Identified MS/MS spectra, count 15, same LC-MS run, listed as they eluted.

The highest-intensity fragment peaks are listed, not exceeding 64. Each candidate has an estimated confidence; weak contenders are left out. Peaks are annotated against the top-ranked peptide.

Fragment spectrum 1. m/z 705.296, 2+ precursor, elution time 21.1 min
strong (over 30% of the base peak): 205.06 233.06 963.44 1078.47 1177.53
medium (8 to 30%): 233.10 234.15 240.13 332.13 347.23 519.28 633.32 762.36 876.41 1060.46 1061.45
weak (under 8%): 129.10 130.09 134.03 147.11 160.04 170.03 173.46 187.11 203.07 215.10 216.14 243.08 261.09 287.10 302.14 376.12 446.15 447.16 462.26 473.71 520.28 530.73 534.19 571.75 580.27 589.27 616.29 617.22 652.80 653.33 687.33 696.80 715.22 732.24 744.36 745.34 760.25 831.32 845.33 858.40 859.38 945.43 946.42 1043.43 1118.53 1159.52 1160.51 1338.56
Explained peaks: [(147.11, "y1 +K"), (234.15, "y2 +S"), (347.23, "y3 +L"), (462.26, "y4 +D"), (519.28, "y5 +G"), (633.32, "y6 +N"), (762.36, "y7 +E"), (876.41, "y8 +N"), (963.44, "y9 +S"), (1078.47, "y10 +D"), (1177.53, "y11 +V"), (589.27, "y11++"), (1338.56, "y12 +C[+58.0055]"), (233.06, "b2 +AC[+58.0055]"), (332.13, "b3 +V"), (447.16, "b4 +D"), (534.19, "b5 +S"), (129.10, "y1-H2O"), (130.09, "y1-NH3"), (216.14, "y2-H2O"), (616.29, "y6-NH3"), (744.36, "y7-H2O"), (745.34, "y7-NH3"), (858.40, "y8-H2O"), (859.38, "y8-NH3"), (945.43, "y9-H2O"), (946.42, "y9-NH3"), (473.71, "y9-NH3++"), (1060.46, "y10-H2O"), (1061.45, "y10-NH3"), (530.73, "y10-H2O++"), (1159.52, "y11-H2O"), (1160.51, "y11-NH3"), (580.27, "y11-H2O++"), (760.25, "b7-NH3"), (205.06, "a2"), (187.11, "int VD-CO"), (203.07, "int DS"), (215.10, "int VD"), (233.10, "int C[+58.0055]V-CO"), (261.09, "int C[+58.0055]V"), (287.10, "int NGD"), (302.14, "int VDS"), (376.12, "int C[+58.0055]VD"), (446.15, "int DSNE"), (520.28, "y5 isotope")]
Putative peptide: AC[+58.0055]VDSNENGDLSK, probability 90%

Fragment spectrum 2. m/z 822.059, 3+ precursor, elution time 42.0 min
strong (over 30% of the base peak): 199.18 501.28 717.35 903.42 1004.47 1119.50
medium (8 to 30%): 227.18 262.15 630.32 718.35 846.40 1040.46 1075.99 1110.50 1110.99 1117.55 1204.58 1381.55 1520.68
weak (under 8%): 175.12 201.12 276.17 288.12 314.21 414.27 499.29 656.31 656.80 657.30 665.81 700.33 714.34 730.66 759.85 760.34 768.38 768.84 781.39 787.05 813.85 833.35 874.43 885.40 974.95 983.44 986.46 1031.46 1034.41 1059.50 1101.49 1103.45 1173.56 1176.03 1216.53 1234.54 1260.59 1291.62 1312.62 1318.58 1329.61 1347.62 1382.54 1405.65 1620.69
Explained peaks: [(175.12, "y1 +R"), (276.17, "y2 +T"), (501.28, "y4 +PQ"), (630.32, "y5 +E"), (717.35, "y6 +S"), (846.40, "y7 +E"), (903.42, "y8 +G"), (1004.47, "y9 +T"), (1117.55, "y10 +L"), (1204.58, "y11 +S"), (1291.62, "y12 +S"), (1405.65, "y13 +N"), (1520.68, "y14 +D"), (983.44, "y18++"), (1040.46, "y19++ +N"), (1075.99, "y20++ +A"), (1119.50, "y21++ +S"), (1176.03, "y22++ +I"), (227.18, "b2 +II"), (314.21, "b3 +S"), (499.29, "b5 +AN"), (1173.56, "b11"), (1260.59, "b12 +S"), (1347.62, "b13 +S"), (781.39, "b15++ +LT"), (700.33, "y6-NH3"), (885.40, "y8-H2O"), (986.46, "y9-H2O"), (1031.46, "y19-H2O++"), (1110.50, "y21-H2O++"), (1110.99, "y21-NH3++"), (1329.61, "b13-H2O"), (199.18, "a2"), (201.12, "int IS"), (288.12, "int TGE"), (718.35, "y6 isotope")]
Putative peptide: IISANGC[+58.0055]KVDNSSLTGESEPQTR, probability 90%

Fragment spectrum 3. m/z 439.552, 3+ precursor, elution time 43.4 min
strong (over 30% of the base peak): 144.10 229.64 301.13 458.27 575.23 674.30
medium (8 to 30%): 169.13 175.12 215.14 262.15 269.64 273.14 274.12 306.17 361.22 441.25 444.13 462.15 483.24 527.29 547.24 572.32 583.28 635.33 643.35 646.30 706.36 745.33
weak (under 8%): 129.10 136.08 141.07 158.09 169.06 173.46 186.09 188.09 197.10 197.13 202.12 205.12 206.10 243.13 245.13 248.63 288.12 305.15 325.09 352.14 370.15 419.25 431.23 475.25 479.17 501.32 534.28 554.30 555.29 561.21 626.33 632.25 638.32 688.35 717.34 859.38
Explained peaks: [(175.12, "y1 +R"), (262.15, "y2 +S"), (361.22, "y3 +V"), (458.27, "y4 +P"), (229.64, "y4++"), (572.32, "y5 +N"), (643.35, "y6 +A"), (301.13, "b2 +HY"), (462.15, "b3 +C[+58.0055]"), (575.23, "b4 +I"), (288.12, "b4++"), (674.30, "b5 +V"), (745.33, "b6 +A"), (859.38, "b7 +N"), (158.09, "y1-NH3"), (245.13, "y2-NH3"), (441.25, "y4-NH3"), (554.30, "y5-H2O"), (555.29, "y5-NH3"), (626.33, "y6-NH3"), (419.25, "y8-H2O++"), (444.13, "b3-H2O"), (273.14, "a2"), (547.24, "a4"), (646.30, "a5"), (717.34, "a6"), (169.13, "int PV-CO"), (186.09, "int AN"), (197.13, "int PV"), (325.09, "int YC[+58.0055]"), (136.08, "Y immonium")]
Putative peptide: HYC[+58.0055]IVANPVSR, probability 90%

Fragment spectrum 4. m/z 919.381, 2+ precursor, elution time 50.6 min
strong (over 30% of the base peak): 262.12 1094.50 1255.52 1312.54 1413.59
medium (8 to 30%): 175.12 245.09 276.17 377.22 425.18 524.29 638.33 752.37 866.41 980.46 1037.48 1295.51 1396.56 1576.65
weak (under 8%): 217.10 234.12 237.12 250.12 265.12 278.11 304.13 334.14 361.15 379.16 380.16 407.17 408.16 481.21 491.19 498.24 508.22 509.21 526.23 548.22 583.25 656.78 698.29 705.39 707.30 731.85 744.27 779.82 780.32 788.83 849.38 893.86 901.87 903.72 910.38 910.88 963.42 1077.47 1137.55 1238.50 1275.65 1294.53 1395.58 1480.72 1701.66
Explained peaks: [(175.12, "y1 +R"), (276.17, "y2 +T"), (377.22, "y3 +T"), (524.29, "y4 +F"), (638.33, "y5 +N"), (752.37, "y6 +N"), (866.41, "y7 +N"), (980.46, "y8 +N"), (1037.48, "y9 +G"), (1094.50, "y10 +G"), (1255.52, "y11 +C[+58.0055]"), (1312.54, "y12 +G"), (656.78, "y12++"), (1413.59, "y13 +T"), (707.30, "y13++"), (1576.65, "y14 +Y"), (788.83, "y14++"), (262.12, "b2 +FN"), (425.18, "b3 +Y"), (526.23, "b4 +T"), (583.25, "b5 +G"), (744.27, "b6 +C[+58.0055]"), (849.38, "y7-NH3"), (963.42, "y8-NH3"), (1077.47, "y10-NH3"), (1238.50, "y11-NH3"), (1294.53, "y12-H2O"), (1295.51, "y12-NH3"), (1395.58, "y13-H2O"), (1396.56, "y13-NH3"), (698.29, "y13-H2O++"), (779.82, "y14-H2O++"), (780.32, "y14-NH3++"), (245.09, "b2-NH3"), (407.17, "b3-H2O"), (408.16, "b3-NH3"), (508.22, "b4-H2O"), (509.21, "b4-NH3"), (234.12, "a2"), (498.24, "a4"), (910.38, "precursor-H2O++"), (910.88, "precursor-NH3++"), (237.12, "int YT-CO"), (250.12, "int NY-CO"), (265.12, "int YT"), (278.11, "int NY"), (361.15, "int NYT-H2O"), (379.16, "int NYT")]
Putative peptide: FNYTGC[+58.0055]GGNNNNFTTR, probability 90%

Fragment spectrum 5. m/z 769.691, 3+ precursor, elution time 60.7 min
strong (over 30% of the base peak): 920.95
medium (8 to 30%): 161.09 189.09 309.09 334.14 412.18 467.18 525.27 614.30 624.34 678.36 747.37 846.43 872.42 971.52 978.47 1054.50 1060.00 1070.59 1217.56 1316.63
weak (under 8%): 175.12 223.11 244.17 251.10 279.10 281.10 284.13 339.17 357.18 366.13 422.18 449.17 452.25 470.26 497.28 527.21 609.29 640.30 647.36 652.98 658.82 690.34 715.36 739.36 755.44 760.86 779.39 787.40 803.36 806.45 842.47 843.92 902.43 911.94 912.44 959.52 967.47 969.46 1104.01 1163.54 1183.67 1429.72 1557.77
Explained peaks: [(175.12, "y1 +R"), (678.36, "y6"), (806.45, "y7 +K"), (967.47, "y8 +C[+58.0055]"), (1054.50, "y9 +S"), (1217.56, "y10 +Y"), (609.29, "y10++"), (1316.63, "y11 +V"), (658.82, "y11++"), (1429.72, "y12 +I"), (715.36, "y12++"), (1557.77, "y13 +Q"), (779.39, "y13++"), (843.92, "y14++ +E"), (872.42, "y15++ +G"), (920.95, "y16++ +P"), (978.47, "y17++ +D"), (1060.00, "y18++ +Y"), (189.09, "b2 +TS"), (467.18, "b4 +YD"), (911.94, "y16-H2O++"), (912.44, "y16-NH3++"), (969.46, "y17-H2O++"), (334.14, "b3-H2O"), (449.17, "b4-H2O"), (161.09, "a2"), (223.11, "int SY-CO"), (251.10, "int SY"), (279.10, "int YD"), (284.13, "int PGE"), (366.13, "int SYD"), (412.18, "int PGEQ"), (470.26, "int EQIV"), (525.27, "int PGEQI"), (624.34, "int PGEQIV")]
Putative peptide: TSYDPGEQIVYSC[+58.0055]KPGYVSR, probability 90%

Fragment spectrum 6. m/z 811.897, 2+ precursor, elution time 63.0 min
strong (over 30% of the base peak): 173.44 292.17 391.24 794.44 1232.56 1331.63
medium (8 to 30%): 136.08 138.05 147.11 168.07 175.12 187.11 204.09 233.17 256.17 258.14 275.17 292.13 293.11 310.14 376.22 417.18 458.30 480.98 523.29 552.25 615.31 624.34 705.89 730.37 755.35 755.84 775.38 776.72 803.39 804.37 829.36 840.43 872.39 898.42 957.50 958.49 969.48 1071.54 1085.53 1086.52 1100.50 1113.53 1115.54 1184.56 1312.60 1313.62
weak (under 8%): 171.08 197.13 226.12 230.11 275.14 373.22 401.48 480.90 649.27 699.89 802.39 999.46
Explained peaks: [(147.11, "y1 +K"), (275.17, "y2 +Q"), (376.22, "y3 +T"), (523.29, "y4 +F"), (624.34, "y5 +T"), (794.44, "y7 +GL"), (957.50, "y8 +Y"), (1071.54, "y9 +N"), (1232.56, "y10 +C[+58.0055]"), (1331.63, "y11 +V"), (730.37, "y12++ +K"), (292.17, "b2 +YK"), (391.24, "b3 +V"), (552.25, "b4 +C[+58.0055]"), (829.36, "b6 +NY"), (999.46, "b8 +GL"), (1100.50, "b9 +T"), (258.14, "y2-NH3"), (1313.62, "y11-H2O"), (275.14, "b2-NH3"), (373.22, "b3-H2O"), (649.27, "b5-NH3"), (803.39, "precursor-NH3++"), (230.11, "int TQ"), (136.08, "Y immonium"), (958.49, "y8 isotope")]
Putative peptide: YKVC[+58.0055]NYGLTFTQK, probability 90%

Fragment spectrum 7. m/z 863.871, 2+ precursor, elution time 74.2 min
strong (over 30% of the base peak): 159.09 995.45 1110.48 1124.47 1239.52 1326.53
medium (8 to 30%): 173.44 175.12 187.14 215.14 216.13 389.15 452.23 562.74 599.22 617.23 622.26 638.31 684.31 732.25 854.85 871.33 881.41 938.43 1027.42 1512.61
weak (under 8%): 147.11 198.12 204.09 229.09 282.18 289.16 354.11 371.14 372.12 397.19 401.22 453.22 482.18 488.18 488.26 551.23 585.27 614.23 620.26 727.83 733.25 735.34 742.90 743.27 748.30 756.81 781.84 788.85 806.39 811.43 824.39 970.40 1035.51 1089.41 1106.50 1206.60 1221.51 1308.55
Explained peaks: [(175.12, "y1 +R"), (614.23, "y4 +C[+58.0055]YD"), (743.27, "y5 +E"), (871.33, "y6 +Q"), (970.40, "y7 +V"), (1027.42, "y8 +G"), (1124.47, "y9 +P"), (562.74, "y9++"), (1239.52, "y10 +D"), (620.26, "y10++"), (1326.53, "y11 +S"), (1512.61, "y12 +W"), (756.81, "y12++"), (215.14, "b2 +TL"), (401.22, "b3 +W"), (488.26, "b4 +S"), (1221.51, "y10-H2O"), (748.30, "y12-NH3++"), (585.27, "b5-H2O"), (187.14, "a2"), (371.14, "int WSD-H2O"), (389.15, "int WSD"), (159.09, "W immonium")]
Putative peptide: TLWSDPGVQEC[+58.0055]YDR, probability 90%

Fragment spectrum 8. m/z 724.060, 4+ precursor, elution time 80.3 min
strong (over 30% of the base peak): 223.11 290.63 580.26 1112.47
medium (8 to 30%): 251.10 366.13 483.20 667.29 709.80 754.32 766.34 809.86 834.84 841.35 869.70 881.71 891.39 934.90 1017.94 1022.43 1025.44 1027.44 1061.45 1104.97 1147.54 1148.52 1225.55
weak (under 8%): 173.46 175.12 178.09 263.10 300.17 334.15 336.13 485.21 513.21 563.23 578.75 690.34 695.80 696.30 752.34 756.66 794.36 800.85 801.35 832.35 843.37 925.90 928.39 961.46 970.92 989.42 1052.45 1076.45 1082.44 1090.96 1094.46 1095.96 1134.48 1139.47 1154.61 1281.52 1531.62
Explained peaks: [(175.12, "y1 +R"), (336.13, "y2 +C[+58.0055]"), (483.20, "y3 +F"), (580.26, "y4 +P"), (290.63, "y4++"), (667.29, "y5 +S"), (334.15, "y5++"), (754.32, "y6 +S"), (841.35, "y7 +S"), (928.39, "y8 +S"), (1025.44, "y9 +P"), (1112.47, "y10 +S"), (1225.55, "y11 +I"), (1022.43, "y18++"), (1090.96, "y19++ +H"), (1134.48, "y20++ +S"), (756.66, "y20+++"), (843.37, "y22+++ +FI"), (881.71, "y23+++ +D"), (251.10, "b2 +SY"), (366.13, "b3 +D"), (1082.44, "b9"), (1531.62, "b13"), (834.84, "b14++ +H"), (891.39, "b15++ +I"), (934.90, "b16++ +S"), (563.23, "y4-NH3"), (1094.46, "y10-H2O"), (925.90, "b16-H2O++"), (1017.94, "b18-H2O++"), (1061.45, "b19-H2O++"), (1104.97, "b20-H2O++"), (223.11, "a2"), (263.10, "int DF")]
Putative peptide: SYDFISHC[+58.0055]ATQGYHISPSSSSPFC[+58.0055]R, probability 90%

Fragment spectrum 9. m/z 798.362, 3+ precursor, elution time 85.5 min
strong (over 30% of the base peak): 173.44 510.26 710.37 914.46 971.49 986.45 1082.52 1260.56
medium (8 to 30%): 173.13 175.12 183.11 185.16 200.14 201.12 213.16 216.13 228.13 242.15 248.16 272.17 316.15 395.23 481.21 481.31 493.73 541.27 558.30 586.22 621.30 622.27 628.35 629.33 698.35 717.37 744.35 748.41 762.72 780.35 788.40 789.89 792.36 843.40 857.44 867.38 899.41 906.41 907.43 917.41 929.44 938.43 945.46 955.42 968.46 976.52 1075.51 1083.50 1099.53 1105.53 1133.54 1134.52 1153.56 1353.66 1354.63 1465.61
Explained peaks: [(248.16, "y2 +TK"), (395.23, "y3 +F"), (510.26, "y4 +D"), (710.37, "y6 +SI"), (857.44, "y7 +F"), (914.46, "y8 +G"), (971.49, "y9 +G"), (1099.53, "y10 +Q"), (1260.56, "y11 +C[+58.0055]"), (216.13, "b2 +SK"), (558.30, "b5 +NID"), (629.33, "b6 +A"), (744.35, "b7 +D"), (929.44, "b9 +GQ"), (986.45, "b10 +G"), (493.73, "b10++"), (1133.54, "b11 +F"), (1082.52, "y10-NH3"), (622.27, "y11-NH3++"), (541.27, "b5-NH3"), (968.46, "b10-H2O"), (1105.53, "a11"), (792.36, "precursor-H2O+++"), (173.13, "int SI-CO"), (183.11, "int SI-H2O"), (200.14, "int NI-CO"), (201.12, "int SI"), (228.13, "int NI"), (316.15, "int SID")]
Putative peptide: SKNIDADGQGFC[+58.0055]QGGFSIDFTK, probability 90%

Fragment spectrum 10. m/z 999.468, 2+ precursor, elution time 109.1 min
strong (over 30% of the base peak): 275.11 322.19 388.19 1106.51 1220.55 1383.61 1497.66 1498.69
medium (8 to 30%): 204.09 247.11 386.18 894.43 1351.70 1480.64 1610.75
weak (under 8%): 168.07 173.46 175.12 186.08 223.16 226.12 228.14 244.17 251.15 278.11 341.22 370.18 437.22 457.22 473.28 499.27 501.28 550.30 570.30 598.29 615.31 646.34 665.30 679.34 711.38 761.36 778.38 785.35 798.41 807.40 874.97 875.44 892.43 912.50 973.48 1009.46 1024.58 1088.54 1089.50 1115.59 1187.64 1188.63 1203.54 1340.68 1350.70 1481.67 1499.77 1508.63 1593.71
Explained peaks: [(175.12, "y1 +R"), (322.19, "y2 +F"), (437.22, "y3 +D"), (550.30, "y4 +L"), (679.34, "y5 +E"), (807.40, "y6 +Q"), (894.43, "y7 +S"), (1009.46, "y8 +D"), (1106.51, "y9 +P"), (1220.55, "y10 +N"), (1383.61, "y11 +Y"), (1497.66, "y12 +N"), (1610.75, "y13 +I"), (275.11, "b2 +C[+58.0055]L"), (388.19, "b3 +L"), (501.28, "b4 +I"), (615.31, "b5 +N"), (778.38, "b6 +Y"), (892.43, "b7 +N"), (1203.54, "y10-NH3"), (1480.64, "y12-NH3"), (1593.71, "y13-NH3"), (370.18, "b3-H2O"), (598.29, "b5-NH3"), (761.36, "b6-NH3"), (247.11, "a2"), (473.28, "a4"), (228.14, "int IN"), (278.11, "int NY"), (341.22, "int LIN")]
Putative peptide: C[+58.0055]LLINYNPDSQELDFR, probability 90%

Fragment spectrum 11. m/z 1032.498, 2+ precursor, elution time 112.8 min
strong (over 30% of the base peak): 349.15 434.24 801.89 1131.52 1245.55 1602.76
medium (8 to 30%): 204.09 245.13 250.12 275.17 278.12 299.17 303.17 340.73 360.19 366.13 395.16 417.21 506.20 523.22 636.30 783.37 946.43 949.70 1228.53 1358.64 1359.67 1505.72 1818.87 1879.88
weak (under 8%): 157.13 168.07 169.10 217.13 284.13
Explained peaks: [(395.16, "y3 +C[+58.0055]SK"), (523.22, "y4 +Q"), (636.30, "y5 +I"), (783.37, "y6 +F"), (946.43, "y7 +Y"), (1131.52, "y9 +GQ"), (1245.55, "y10 +N"), (1358.64, "y11 +L"), (1505.72, "y12 +F"), (1602.76, "y13 +P"), (801.89, "y13++"), (1879.88, "y16 +GGY"), (299.17, "b4"), (506.20, "y4-NH3"), (1228.53, "y10-NH3"), (157.13, "a2"), (217.13, "int PF-CO"), (245.13, "int PF"), (278.12, "int GGY"), (349.15, "int GQY"), (1359.67, "y11 isotope")]
Putative peptide: AIGGYPFLNGQYFIQC[+58.0055]SK, probability 90%

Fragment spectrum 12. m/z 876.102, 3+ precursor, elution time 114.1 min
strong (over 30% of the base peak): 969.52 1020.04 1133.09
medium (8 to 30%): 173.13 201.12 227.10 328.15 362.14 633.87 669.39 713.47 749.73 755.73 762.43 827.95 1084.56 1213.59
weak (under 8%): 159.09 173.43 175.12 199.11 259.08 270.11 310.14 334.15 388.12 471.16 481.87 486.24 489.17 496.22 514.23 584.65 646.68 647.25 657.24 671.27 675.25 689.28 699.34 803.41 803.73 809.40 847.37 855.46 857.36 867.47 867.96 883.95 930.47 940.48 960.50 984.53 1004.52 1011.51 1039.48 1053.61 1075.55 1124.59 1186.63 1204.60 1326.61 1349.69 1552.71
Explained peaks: [(175.12, "y1 +R"), (713.47, "y7"), (1053.61, "y10 +PQD"), (633.87, "y12++ +GR"), (669.39, "y13++ +A"), (762.43, "y14++ +W"), (827.95, "y15++ +M"), (969.52, "y17++ +WP"), (1020.04, "y18++ +T"), (1084.56, "y19++ +E"), (1133.09, "y20++ +P"), (755.73, "y20+++"), (1213.59, "y21++ +C[+58.0055]"), (809.40, "y21+++"), (201.12, "b2 +SL"), (362.14, "b3 +C[+58.0055]"), (689.28, "b6 +PET"), (867.47, "y16-H2O++"), (867.96, "y16-NH3++"), (960.50, "y17-H2O++"), (1075.55, "y19-H2O++"), (1124.59, "y20-NH3++"), (1204.60, "y21-H2O++"), (857.36, "b7-H2O"), (173.13, "a2"), (334.15, "a3"), (199.11, "int PE-CO"), (227.10, "int PE"), (259.08, "int C[+58.0055]P"), (310.14, "int PET-H2O"), (328.15, "int PET"), (388.12, "int C[+58.0055]PE"), (489.17, "int C[+58.0055]PET"), (514.23, "int PETW"), (699.34, "int PMWAGR"), (159.09, "W immonium")]
Putative peptide: SLC[+58.0055]PETWPMWAGRPQDGVAVLVR, probability 90%

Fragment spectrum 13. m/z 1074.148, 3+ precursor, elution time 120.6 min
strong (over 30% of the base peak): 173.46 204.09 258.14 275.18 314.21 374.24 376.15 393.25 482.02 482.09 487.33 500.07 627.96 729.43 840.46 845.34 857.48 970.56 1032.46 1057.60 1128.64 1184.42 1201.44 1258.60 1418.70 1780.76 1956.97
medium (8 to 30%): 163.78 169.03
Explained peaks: [(275.18, "y2 +QK"), (374.24, "y3 +V"), (487.33, "y4 +I"), (729.43, "y6 +NQ"), (857.48, "y7 +Q"), (970.56, "y8 +L"), (1057.60, "y9 +S"), (1128.64, "y10 +A"), (1418.70, "y12 +C[+58.0055]E"), (1201.44, "b10"), (258.14, "y2-NH3"), (840.46, "y7-NH3"), (1184.42, "b10-NH3"), (376.15, "int TC[+58.0055]I")]
Putative peptide: YMNC[+58.0055]GQTC[+58.0055]IAPDYILC[+58.0055]EASLQNQIVQK, probability 90%

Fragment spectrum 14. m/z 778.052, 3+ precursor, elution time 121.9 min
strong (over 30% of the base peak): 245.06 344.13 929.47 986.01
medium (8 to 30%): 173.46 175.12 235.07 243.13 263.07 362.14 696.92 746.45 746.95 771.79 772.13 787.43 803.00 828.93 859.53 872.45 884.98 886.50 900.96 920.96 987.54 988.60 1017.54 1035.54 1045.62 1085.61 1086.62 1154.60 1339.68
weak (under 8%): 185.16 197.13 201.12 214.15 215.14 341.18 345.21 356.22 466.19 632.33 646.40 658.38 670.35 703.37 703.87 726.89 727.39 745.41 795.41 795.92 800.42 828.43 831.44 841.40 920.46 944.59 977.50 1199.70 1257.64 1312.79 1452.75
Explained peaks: [(175.12, "y1 +R"), (658.38, "y5"), (787.43, "y6 +E"), (886.50, "y7 +V"), (1017.54, "y8 +M"), (1154.60, "y9 +H"), (1339.68, "y11 +GQ"), (670.35, "y11++"), (1452.75, "y12 +L"), (726.89, "y12++"), (800.42, "y13++ +F"), (828.93, "y14++ +G"), (872.45, "y15++ +S"), (900.96, "y16++ +G"), (929.47, "y17++ +G"), (986.01, "y18++ +I"), (1035.54, "y19++ +V"), (263.07, "b2 +C[+58.0055]T"), (362.14, "b3 +V"), (920.46, "y17-H2O++"), (920.96, "y17-NH3++"), (977.50, "y18-NH3++"), (245.06, "b2-H2O"), (344.13, "b3-H2O"), (235.07, "a2"), (201.12, "int TV"), (215.14, "int LE-CO"), (243.13, "int LE"), (356.22, "int LLE"), (727.39, "y12++ isotope")]
Putative peptide: C[+58.0055]TVIGGSGFLGQHMVEQLLER, probability 90%

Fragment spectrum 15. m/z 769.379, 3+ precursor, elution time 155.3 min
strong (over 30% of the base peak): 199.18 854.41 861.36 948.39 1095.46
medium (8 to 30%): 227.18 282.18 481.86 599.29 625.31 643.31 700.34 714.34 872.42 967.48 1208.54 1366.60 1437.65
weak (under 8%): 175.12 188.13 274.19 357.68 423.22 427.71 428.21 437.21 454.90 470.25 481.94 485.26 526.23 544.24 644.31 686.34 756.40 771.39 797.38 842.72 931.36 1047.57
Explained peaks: [(175.12, "y1 +R"), (485.26, "y3 +YF"), (599.29, "y4 +N"), (700.34, "y5 +T"), (861.36, "y6 +C[+58.0055]"), (948.39, "y7 +S"), (1095.46, "y8 +F"), (1208.54, "y9 +I"), (1366.60, "y11 +GT"), (1437.65, "y12 +A"), (227.18, "b2 +LL"), (931.36, "y7-NH3"), (199.18, "a2"), (282.18, "int LPA"), (526.23, "int TNYF"), (544.24, "int PALC[+58.0055]T"), (643.31, "int PALC[+58.0055]TV"), (644.31, "int PALC[+58.0055]TV isotope")]
Putative peptide: LLPALC[+58.0055]TVAGTIFSC[+58.0055]TNYFR, probability 90%

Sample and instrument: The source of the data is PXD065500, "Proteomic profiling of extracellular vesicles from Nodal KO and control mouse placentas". The sample is from Mus musculus. EVs from digested placenta isolated by size exclusion chromatography; proteins stacked in SDS-PAGE gel band, reduced, alkylated, trypsin digested; nanoLC EASY-Spray C18, 3 h gradient, Orbitrap Fusion, HCD. Sample conditions: material: placental extracellular vesicles; time: embryonic day 10.5; extract: size exclusion chromatography EVs, gel band. The peptides come from proteins digested with trypsin. Measurements were performed with Orbitrap Fusion as the instrument.